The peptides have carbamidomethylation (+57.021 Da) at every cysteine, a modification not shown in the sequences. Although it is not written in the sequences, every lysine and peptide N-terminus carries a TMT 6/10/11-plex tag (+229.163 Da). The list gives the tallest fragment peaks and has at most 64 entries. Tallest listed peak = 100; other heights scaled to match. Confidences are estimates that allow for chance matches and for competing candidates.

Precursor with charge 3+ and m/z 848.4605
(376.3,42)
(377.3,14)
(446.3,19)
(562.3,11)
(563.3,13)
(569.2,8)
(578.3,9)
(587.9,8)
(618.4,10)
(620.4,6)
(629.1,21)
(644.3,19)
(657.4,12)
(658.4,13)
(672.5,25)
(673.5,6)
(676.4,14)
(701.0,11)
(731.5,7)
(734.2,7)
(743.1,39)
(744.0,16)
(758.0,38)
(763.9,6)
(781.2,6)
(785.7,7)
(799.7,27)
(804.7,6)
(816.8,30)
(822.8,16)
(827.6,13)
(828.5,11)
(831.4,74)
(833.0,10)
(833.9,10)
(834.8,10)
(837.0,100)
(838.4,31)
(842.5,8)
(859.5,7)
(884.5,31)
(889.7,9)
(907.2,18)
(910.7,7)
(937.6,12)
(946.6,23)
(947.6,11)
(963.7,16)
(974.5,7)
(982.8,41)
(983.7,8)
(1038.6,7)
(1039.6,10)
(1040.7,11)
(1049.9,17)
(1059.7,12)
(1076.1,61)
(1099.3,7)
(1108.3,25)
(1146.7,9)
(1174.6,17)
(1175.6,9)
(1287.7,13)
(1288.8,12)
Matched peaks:
  446.3 y4
  618.4 y6 +GD
  731.5 y7 +L
  859.5 y8 +Q
  946.6 y9 +S
  1174.6 y11 +DI
  587.9 y11²⁺
  1287.7 y12 +L
  1108.3 y21²⁺
  672.5 b4
  578.3 b9²⁺
  629.1 b10²⁺ +T
  743.1 b12²⁺ +LD
  799.7 b13²⁺ +I
  907.2 b15²⁺ +SQ
  963.7 b16²⁺ +L
  1049.9 b18²⁺ +GD
  1099.3 y21-H2O²⁺
  676.4 b11-H2O²⁺
  734.2 b12-H2O²⁺
  1040.7 b18-H2O²⁺
  1059.7 y10 or y20²⁺
  673.5 b4 iso1
  947.6 y9 iso1
  1175.6 y11 iso1
  1288.8 y12 iso1
Peptide matches:
1. VPVFGTSTHTLDISQLGDLGTR | 99%
Precursor error: +0.1 ppm
Bond coverage: 11 of 21
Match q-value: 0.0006
Protein's organism: Homo sapiens
Precursor neutral mass: 2542.360 Da
Order not shown by the fragments: P2-F4, G5-H9, G17-D18, L19-R22

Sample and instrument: Sample origin: Homo sapiens. Enzymatic digestion was performed using trypsin. Setup: Orbitrap Fusion, CID. MS2 resolution: low (0.5 m/z tolerance).